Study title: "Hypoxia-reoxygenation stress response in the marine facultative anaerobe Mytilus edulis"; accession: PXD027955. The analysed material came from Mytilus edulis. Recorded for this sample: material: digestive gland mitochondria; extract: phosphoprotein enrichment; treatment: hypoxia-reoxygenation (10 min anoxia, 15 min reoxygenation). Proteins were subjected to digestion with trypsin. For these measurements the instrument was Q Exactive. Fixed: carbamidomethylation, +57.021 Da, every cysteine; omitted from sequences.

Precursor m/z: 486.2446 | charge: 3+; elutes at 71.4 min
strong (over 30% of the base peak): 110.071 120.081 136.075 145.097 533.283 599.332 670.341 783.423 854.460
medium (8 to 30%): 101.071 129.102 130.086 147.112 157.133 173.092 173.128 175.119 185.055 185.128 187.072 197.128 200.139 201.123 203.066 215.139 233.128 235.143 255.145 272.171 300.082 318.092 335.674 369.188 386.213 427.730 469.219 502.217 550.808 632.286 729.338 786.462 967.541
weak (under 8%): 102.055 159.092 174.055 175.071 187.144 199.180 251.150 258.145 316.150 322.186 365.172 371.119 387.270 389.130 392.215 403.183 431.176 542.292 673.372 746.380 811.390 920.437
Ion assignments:
175.12  y1 +R
272.17  y2 +P
386.21  y3 +N
533.28  y4 +F
670.34  y5 +H
335.67  y5^2+
783.42  y6 +L
392.22  y6^2+
854.46  y7 +A
427.73  y7^2+
967.54  y8 +I
173.09  b2 +TA
255.15  y2-17
369.19  y3-17
145.10  a2
157.13  int(IA-28)
175.07  int(DS-28)
185.06  int(DS-18)
185.13  int(IA)
187.07  int(AD)
203.07  int(DS)
251.15  int(LH)
300.08  int(DSD-18)
316.15  int(SDI)
318.09  int(DSD)
322.19  int(ALH)
389.13  int(ADSD)
431.18  int(DSDI)
110.07  imm. H
120.08  imm. F
Top candidate: TADSDIALHFNPR
Probability correct: 99%
Chemical formula: C63H97N19O21
Theoretical neutral mass: 1455.7106 Da
Neutral mass: 1455.712 Da
Stretches of unproven order: T1-A2, D3-D5